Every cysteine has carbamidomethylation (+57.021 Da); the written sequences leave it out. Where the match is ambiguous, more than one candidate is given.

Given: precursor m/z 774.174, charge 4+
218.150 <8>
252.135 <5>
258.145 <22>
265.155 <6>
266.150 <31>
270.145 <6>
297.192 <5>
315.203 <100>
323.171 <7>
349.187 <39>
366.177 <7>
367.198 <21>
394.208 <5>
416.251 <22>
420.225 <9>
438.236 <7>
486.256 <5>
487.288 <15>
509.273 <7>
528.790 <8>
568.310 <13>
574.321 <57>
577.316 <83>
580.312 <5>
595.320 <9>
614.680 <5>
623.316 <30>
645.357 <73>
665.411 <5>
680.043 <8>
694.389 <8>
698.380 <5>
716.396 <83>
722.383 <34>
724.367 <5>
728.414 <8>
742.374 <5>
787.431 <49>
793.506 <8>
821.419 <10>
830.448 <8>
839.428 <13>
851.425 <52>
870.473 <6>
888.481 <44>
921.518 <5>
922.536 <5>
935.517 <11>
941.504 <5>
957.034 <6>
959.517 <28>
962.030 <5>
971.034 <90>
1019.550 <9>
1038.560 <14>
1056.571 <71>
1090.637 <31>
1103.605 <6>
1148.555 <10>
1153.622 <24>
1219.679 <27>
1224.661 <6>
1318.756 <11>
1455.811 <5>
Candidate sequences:
* SGLLDHVEPAEKIRNPLAPPATAAASATPAK - almost certain
Molecular formula: C136H225N39O43
Backbone bonds with an ion: 20 of 30
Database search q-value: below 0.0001
Residues the ladder does not order: S1-L3, L4-D5, P9-E11, K12-N15, P16-L17, A30-K31
Explained peaks: 315.203 [y3], 971.034 [b18^2], 577.316 [y13^2], 716.396 [y8], 645.357 [y7], 1056.571 [y12], 574.321 [y6], 851.425 [b8], 787.431 [y9], 888.481 [y10], 722.383 [b7], 266.150 [internal APP], 623.316 [b6], 959.517 [y11], 1153.622 [y13], 416.251 [y4], 258.145 [b3], 367.198 [internal PPAT], 487.288 [y5], 1038.560 [y12-H2O], 568.310 [y13-H2O^2], 935.517 [b17^2], 1148.555 [b11], 1019.550 [b19^2], 595.320 [a6], 680.043 [b19^3], 218.150 [y2], 694.389 [a7], 830.448 [b15^2], 528.790 [y12^2], 438.236 [internal PPATA], 366.177 [internal LDH], 509.273 [internal PPATAA], 270.145 [internal PAT], 870.473 [y10-H2O], 1224.661 [y14], 1103.605 [b21^2], 486.256 [b5], 252.135 [internal PAT-H2O], 698.380 [y8-H2O], 941.504 [y11-H2O], 297.192 [y3-H2O], 962.030 [b18-H2O^2]

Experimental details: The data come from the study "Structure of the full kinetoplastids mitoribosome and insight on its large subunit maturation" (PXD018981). Species in the dataset: Leishmania tarentolae and Trypanosoma cruzi cruzi. Proteolytic enzyme: trypsin. The mass spectrometer used was Q Exactive, with HCD as the fragmentation method.